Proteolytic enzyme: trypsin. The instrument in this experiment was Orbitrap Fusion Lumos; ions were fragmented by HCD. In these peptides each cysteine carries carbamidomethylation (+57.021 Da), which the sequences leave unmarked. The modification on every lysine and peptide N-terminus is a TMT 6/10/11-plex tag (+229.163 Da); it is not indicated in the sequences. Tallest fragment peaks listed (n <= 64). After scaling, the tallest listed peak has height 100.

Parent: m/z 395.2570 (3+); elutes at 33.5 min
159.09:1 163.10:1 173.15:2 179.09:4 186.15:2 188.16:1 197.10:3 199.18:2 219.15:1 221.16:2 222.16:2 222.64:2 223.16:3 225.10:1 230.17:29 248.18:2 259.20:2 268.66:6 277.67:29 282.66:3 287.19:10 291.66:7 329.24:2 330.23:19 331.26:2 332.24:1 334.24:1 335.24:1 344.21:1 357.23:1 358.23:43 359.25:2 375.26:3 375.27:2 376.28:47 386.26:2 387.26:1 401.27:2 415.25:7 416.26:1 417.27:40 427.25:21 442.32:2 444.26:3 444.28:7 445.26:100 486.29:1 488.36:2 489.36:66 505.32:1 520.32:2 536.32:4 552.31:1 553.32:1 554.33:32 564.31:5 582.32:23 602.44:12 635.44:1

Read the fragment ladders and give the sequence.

The precursor at m/z 395.2570, charge 3+, has a neutral mass of 1182.749 Da.

y ions, from the C-terminus, starting at water plus a proton (19.018):
y1 376.28: +357.26 = K(+229.16)
y2 489.36: +113.08 = L/I
y3 602.44: +113.08 = L/I
What remains between the final y ion and the whole peptide (MH+)? 581.32 = a gap of unknown composition

b ladder (N-terminus first), start = proton (1.007):
b1 287.19: +286.18 = G with the terminal +229.16
b2 358.23: +71.04 = A
b3 445.26: +87.03 = S
b4 582.32: +137.06 = H
From the final b ion to the whole peptide (MH+ minus water): 583.43 = a gap of unknown composition

Sequence matched: GASHILK (theoretical mass 1182.749 Da). Caveat: nothing in these steps tells L from I.

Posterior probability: 98%
Labelled peaks: int. SH-CO 197.10, int. SH 225.10, cleaved tag 230.17, a_1 259.20, b_4-H2O 2+ 282.66, b_1 287.19, b_4 2+ 291.66, a_2 330.23, b_2 358.23, y_1-NH3 359.25, y_1 376.28, a_3 417.27, b_3-H2O 427.25, b_3 445.26, y_2 489.36, a_4 554.33, b_4-H2O 564.31, b_4 582.32, y_3 602.44